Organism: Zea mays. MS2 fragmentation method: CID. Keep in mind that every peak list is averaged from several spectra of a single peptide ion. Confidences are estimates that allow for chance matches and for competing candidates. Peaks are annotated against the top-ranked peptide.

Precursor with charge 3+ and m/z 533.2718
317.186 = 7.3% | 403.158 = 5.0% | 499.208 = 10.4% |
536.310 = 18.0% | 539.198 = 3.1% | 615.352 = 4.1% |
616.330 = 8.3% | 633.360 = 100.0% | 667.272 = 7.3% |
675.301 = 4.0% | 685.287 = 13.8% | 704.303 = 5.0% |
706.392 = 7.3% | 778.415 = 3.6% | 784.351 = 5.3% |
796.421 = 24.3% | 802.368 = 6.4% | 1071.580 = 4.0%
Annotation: 317.186 y5++, 403.158 internal DTW, 499.208 b5-H2O, 536.310 y4, 615.352 y5-H2O, 616.330 y5-NH3, 633.360 y5, 685.287 b6-H2O, 778.415 y6-H2O, 784.351 b7-H2O, 796.421 y6
Likeliest peptide: NSVDTWVYPTLFR
How sure: 90%
Could also be: none close
Mods: none
Backbone bonds with an ion: 3 of 12
Stretches of unproven order: N1-V7, T10-R13